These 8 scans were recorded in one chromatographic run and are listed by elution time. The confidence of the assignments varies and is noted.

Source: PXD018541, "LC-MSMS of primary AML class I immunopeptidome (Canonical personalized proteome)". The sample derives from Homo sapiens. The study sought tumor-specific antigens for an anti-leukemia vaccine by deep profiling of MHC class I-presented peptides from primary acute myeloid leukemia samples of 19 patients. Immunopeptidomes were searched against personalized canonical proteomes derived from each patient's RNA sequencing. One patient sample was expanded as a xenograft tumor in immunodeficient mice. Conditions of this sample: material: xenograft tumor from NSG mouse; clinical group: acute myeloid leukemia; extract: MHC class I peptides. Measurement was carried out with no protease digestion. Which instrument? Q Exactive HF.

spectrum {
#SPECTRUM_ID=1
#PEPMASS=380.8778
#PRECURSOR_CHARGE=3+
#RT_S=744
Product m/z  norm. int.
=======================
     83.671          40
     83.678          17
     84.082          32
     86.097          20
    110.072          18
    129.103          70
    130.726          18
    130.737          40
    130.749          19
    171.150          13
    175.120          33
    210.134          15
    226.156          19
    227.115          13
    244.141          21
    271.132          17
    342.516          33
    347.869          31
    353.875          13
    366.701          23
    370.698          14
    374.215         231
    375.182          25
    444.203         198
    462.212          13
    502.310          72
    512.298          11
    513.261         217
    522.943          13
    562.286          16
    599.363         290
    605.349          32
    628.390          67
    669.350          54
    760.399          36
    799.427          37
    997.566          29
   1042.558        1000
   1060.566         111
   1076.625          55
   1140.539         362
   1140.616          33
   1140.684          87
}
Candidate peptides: not identified

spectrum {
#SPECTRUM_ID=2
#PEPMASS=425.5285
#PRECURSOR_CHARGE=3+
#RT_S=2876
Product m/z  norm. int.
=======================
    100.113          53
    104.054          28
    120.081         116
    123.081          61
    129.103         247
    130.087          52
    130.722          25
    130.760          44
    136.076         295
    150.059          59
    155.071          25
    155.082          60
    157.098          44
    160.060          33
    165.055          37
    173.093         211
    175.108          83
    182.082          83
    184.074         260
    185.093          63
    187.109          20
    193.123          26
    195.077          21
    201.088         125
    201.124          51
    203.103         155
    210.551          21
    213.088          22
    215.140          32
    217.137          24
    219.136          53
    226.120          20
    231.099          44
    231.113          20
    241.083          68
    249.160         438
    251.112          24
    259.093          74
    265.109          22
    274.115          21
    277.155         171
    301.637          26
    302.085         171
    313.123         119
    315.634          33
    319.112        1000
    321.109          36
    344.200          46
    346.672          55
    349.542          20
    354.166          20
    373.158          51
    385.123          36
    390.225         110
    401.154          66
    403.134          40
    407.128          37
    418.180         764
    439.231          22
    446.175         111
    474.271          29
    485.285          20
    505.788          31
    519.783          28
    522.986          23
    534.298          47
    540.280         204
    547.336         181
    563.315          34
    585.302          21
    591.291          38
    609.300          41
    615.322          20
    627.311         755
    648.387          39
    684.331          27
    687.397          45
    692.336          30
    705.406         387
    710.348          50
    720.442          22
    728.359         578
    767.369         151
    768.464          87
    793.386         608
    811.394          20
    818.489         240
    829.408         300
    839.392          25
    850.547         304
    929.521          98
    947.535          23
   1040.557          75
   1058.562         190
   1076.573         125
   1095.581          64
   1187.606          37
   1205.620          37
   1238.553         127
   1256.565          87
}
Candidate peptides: no reliable match
Seems to contain ions of: AEEEIGTPRKF/3 at m/z 426.22, with b2 at 201.088; y4 at 547.336; y5 at 648.387; y6 at 705.406; y7 at 818.489; y8 at 947.535; y9 at 1076.573; y10 at 1205.620

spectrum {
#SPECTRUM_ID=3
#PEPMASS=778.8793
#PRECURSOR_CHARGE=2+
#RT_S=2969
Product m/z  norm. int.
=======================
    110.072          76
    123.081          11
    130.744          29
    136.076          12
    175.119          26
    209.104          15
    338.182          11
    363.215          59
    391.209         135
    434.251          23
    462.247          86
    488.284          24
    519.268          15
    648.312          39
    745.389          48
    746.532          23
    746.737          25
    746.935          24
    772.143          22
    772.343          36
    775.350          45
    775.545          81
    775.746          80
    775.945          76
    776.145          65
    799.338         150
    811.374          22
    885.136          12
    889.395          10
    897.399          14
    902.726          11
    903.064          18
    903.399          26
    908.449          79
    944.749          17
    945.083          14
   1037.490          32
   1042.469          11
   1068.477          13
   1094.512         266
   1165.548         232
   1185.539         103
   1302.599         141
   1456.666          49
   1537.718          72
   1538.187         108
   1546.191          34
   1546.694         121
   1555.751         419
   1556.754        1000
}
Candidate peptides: none found

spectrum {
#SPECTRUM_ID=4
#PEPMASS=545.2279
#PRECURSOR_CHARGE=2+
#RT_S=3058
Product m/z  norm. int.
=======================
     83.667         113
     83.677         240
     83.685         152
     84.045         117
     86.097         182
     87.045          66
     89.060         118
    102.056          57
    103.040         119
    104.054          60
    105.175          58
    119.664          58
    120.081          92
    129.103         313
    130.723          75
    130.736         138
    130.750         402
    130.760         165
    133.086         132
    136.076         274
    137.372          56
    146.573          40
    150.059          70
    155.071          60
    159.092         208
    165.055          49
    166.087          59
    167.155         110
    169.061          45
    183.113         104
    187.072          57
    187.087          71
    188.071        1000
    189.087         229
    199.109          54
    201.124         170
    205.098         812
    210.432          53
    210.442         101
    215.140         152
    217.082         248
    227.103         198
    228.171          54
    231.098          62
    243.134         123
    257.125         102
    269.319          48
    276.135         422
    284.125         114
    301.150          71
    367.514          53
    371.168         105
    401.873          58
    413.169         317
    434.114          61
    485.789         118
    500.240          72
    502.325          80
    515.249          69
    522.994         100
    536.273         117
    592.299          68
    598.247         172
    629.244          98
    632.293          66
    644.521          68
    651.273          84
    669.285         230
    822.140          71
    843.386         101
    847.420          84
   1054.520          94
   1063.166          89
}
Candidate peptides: unassigned

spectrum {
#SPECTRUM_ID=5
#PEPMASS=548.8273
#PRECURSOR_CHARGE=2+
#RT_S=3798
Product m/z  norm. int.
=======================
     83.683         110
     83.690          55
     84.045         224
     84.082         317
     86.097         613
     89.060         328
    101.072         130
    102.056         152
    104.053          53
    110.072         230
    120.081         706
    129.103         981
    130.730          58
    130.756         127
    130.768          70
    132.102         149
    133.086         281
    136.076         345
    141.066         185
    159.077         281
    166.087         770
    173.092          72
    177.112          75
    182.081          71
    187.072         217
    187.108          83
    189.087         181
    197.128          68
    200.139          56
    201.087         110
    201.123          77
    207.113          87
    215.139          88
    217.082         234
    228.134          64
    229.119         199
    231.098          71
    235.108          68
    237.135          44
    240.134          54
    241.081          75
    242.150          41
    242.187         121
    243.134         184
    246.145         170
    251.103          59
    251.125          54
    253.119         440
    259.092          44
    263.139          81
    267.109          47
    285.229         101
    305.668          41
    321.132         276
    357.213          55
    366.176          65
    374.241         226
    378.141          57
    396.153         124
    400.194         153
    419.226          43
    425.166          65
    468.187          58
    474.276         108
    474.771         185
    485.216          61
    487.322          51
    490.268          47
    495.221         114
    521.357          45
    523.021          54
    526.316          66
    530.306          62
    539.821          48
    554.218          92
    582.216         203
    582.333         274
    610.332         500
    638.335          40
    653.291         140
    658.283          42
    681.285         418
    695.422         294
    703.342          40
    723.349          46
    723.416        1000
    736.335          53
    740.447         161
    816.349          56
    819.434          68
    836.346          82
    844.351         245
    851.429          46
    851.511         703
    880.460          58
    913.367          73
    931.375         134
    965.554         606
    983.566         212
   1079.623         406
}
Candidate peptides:
  RENPIIKNL: 90%
Fragment assignments: b6 at 723.416; b7 at 851.511; imm(L/I) at 86.097; b8 at 965.554; b5 at 610.332; imm(K-NH3) at 84.082; a6 at 695.422; a5 at 582.333; y3 at 374.241; imm(E-H2O) at 84.045; y2-NH3 at 229.119; b8-NH3++ at 474.771; y2 at 246.145; b3 at 400.194; imm(E) at 102.056; y1 at 132.102; b8-H2O++ at 474.276; y2-H2O at 228.134; y3-NH3 at 357.213; y4 at 487.322; precursor-H2O++ at 539.821; b5++ at 305.668
Another precursor seems to contribute: GEEEHVYSF/2 at m/z 548.73, with y1 at 166.087; b2 at 187.072; y2 at 253.119; b5 at 582.216; b6 at 681.285; b7 at 844.351; b8 at 931.375

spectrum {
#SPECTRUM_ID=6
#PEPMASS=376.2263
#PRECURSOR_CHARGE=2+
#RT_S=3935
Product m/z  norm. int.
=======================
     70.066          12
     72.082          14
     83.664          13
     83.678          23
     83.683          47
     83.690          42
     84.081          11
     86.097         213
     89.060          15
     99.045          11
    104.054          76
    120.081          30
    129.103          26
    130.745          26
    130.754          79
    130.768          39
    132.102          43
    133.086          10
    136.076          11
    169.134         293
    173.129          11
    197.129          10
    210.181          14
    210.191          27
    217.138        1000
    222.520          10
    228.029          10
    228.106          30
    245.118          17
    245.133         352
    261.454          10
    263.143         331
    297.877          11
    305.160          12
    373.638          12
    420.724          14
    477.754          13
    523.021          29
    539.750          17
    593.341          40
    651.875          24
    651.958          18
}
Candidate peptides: unidentified

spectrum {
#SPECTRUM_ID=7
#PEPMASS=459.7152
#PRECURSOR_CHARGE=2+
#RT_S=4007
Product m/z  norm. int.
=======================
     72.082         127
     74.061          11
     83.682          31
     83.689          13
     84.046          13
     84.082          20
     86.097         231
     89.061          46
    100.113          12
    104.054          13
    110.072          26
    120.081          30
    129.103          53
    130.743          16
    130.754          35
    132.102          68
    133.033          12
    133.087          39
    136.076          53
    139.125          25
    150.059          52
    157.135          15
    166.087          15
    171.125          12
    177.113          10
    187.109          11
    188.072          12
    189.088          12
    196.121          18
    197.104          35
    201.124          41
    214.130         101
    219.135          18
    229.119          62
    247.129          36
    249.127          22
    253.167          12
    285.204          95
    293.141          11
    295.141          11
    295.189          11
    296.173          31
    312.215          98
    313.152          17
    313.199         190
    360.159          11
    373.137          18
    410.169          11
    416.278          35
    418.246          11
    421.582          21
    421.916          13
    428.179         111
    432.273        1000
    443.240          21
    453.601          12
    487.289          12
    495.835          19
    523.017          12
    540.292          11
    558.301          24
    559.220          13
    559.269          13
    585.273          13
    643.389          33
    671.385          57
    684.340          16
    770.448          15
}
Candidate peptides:
  VEMPGSADI: 35%
Fragment assignments: imm(L/I) at 86.097; imm(V) at 72.082; y1 at 132.102; b2 at 229.119; a2 at 201.124; y2 at 247.129; imm(E-H2O) at 84.046; imm(M) at 104.054; y6 at 559.269; b3 at 360.159

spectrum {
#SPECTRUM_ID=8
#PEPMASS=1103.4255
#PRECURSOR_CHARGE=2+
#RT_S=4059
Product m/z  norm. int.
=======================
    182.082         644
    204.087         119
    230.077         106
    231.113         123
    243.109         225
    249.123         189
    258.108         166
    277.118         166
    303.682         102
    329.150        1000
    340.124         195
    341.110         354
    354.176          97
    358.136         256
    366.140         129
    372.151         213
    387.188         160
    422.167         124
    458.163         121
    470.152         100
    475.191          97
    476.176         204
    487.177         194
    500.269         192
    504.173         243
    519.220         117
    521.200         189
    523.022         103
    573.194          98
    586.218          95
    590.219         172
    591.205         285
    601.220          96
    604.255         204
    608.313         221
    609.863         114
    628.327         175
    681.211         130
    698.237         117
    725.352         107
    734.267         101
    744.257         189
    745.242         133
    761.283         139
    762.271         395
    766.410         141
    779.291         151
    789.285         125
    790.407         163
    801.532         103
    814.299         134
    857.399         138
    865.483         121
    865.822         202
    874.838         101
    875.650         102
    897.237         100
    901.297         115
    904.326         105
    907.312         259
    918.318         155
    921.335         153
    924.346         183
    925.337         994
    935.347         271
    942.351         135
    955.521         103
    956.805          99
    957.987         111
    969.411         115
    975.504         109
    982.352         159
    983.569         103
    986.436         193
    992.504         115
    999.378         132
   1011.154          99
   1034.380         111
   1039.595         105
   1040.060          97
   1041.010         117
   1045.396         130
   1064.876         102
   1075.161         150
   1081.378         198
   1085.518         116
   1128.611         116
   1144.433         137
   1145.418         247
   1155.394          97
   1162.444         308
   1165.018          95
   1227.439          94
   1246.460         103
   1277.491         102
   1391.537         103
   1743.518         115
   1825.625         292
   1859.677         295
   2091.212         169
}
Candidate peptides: unidentified